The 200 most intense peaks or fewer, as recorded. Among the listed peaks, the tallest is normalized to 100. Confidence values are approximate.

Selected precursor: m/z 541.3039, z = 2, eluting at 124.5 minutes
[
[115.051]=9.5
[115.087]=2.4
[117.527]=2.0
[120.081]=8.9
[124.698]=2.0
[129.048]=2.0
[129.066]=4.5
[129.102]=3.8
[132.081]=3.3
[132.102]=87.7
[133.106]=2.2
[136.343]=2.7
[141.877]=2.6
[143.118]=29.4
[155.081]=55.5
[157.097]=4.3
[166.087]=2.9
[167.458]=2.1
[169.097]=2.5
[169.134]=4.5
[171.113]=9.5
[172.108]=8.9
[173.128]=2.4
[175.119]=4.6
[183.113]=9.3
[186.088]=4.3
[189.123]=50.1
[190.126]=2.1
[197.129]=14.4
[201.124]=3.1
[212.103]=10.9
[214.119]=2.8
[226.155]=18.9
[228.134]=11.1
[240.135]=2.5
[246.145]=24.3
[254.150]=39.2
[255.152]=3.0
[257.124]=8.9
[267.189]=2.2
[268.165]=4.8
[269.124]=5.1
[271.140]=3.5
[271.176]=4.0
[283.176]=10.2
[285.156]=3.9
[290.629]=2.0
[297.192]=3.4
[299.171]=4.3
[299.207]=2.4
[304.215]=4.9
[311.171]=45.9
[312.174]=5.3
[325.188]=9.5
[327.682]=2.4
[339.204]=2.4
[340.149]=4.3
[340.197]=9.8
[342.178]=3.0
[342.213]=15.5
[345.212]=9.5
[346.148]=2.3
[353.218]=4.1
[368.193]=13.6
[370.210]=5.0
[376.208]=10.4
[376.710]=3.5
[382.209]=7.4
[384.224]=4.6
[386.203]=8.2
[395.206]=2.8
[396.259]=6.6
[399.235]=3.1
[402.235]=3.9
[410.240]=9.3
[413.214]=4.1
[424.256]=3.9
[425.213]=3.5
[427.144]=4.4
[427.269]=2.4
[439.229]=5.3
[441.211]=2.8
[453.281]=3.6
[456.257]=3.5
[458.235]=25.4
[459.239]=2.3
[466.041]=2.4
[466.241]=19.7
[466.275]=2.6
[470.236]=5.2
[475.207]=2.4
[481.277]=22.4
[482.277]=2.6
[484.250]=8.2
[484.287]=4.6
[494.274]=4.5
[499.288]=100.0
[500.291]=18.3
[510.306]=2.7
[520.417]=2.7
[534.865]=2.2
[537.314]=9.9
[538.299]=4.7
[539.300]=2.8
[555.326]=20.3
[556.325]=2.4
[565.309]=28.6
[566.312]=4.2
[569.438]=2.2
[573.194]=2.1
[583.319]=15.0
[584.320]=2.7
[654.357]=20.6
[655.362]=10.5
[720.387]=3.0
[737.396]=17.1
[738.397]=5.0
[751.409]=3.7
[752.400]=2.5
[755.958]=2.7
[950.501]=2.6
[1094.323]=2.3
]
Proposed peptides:
  AGAGLGGVPGVGGL (confidence 0.99)
Formula: C47H80N14O15
Calculated monoisotopic mass: 1080.5928 Da
Precursor mass error: +0.5 ppm
Backbone bonds with an ion: 10 of 13
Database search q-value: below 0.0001
Protein: Elastin (ELN, P15502)
Residues: 108-121
Organism: Homo sapiens
Measured neutral mass: 1080.593 Da
Stretches of unproven order: A1-G2, A3-G4
What each peak is: 129.066 b2 | 132.102 y1 | 133.106 y1 iso1 | 171.113 y2-H2O | 172.108 a3 | 186.088 int. GAG | 189.123 y2 | 190.126 y2 iso1 | 214.119 int. GGV | 228.134 y3-H2O | 246.145 y3 | 254.150 int. GVP | 255.152 int. GVP iso1 | 257.124 b4 | 271.140 int. GVGG | 285.156 int. GLGG | 299.171 int. GAGL | 311.171 int. GGVP | 312.174 int. GGVP iso1 | 342.213 a5 | 345.212 y4 | 353.218 int. VPGV | 368.193 int. PGVGG | 370.210 b5 | 402.235 y5 | 456.257 a7 | 466.241 b7-H2O | 484.250 b7 | 499.288 y6 | 500.291 y6 iso1 | 555.326 a8 | 556.325 a8 iso1 | 565.309 b8-H2O | 566.312 b8-H2O iso1 | 583.319 b8 | 584.320 b8 iso1 | 737.396 b10 | 738.397 b10 iso1 | 950.501 b13

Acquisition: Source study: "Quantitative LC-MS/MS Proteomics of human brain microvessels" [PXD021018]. This one is from Homo sapiens. Label-free quantitative proteomics of microvessels isolated from human brain samples to measure drug-metabolizing enzymes, transporters and other proteins for use in physiologically based pharmacokinetic models. The samples are individual donor brains. Recorded for this sample: material: brain microvessels; extract: tryptic peptides (FASP). Enzyme used for proteolysis: trypsin. Run on Q Exactive HF, fragmented with HCD.